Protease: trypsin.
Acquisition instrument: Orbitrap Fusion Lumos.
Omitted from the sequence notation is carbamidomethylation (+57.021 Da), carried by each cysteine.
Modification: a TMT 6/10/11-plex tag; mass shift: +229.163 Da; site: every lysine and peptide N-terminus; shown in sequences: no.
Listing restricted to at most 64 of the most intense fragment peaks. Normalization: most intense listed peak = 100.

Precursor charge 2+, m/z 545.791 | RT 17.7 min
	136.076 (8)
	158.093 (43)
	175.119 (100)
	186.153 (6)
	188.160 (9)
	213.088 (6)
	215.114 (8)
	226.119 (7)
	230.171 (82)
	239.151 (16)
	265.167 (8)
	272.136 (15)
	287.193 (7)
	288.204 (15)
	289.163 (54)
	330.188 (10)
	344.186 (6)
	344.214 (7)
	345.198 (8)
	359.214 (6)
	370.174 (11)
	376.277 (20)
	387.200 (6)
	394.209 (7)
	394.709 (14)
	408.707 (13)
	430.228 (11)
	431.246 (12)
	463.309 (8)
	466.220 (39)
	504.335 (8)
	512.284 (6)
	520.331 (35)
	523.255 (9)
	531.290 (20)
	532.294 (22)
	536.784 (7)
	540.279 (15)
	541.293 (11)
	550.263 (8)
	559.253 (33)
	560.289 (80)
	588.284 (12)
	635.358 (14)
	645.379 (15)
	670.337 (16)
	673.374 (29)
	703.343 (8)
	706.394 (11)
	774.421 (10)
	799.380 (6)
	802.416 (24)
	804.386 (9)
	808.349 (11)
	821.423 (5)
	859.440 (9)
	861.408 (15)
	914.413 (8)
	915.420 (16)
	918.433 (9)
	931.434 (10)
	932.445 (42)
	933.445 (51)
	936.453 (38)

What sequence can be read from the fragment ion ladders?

The precursor m/z of 545.791 at charge 2+ translates to a neutral mass of 1089.567 Da.

From a start of water plus a proton (19.018), the y ions read from the C-terminal end:
y1 175.119: +156.101 = R
y? 289.163: +114.044 = a mass that would fit N, or G + G
y? 531.290: +242.127 = a gap that may be E + L/I (this step gives no order)
y? 804.386: +273.096 = a gap that may be C(+57.02) + L/I, or S + W (this step gives no order)
From the last y ion to the intact peptide (MH+): 286.19 = G with the terminal +229.16

From a start of one proton (1.007), the b ions read from the N-terminal end:
b1 287.193: +286.186 = G with the terminal +229.16
b2 344.214: +57.021 = G
b3 431.246: +87.032 = S
b4 560.289: +129.043 = E
b5 673.374: +113.085 = L/I
b6 802.416: +129.042 = E
b7 859.440: +57.024 = G
Step from the final b ion to the whole peptide (MH+ - H2O): 213.12 = a gap that may be G + R, or N + V (this step gives no order)

From b 859.440, y 175.119 and the neutral mass: 57.02 = G

GGSEIEGGR is the matched peptide, and its calculated mass is 1089.562 Da. Telling L from I takes more than these masses.

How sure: near certain, 99%
Explained peaks:
158.093,y1-NH3+
175.119,y1+
215.114,y2-NH3+
230.171,cleaved tag
272.136,y3-NH3+
287.193,b1+
289.163,y3+
344.214,b2+
431.246,b3+
531.290,y5+
532.294,a4+
536.784,p-H2O++
560.289,b4+
645.379,a5+
673.374,b5+
774.421,a6+
802.416,b6+
804.386,y8+
859.440,b7+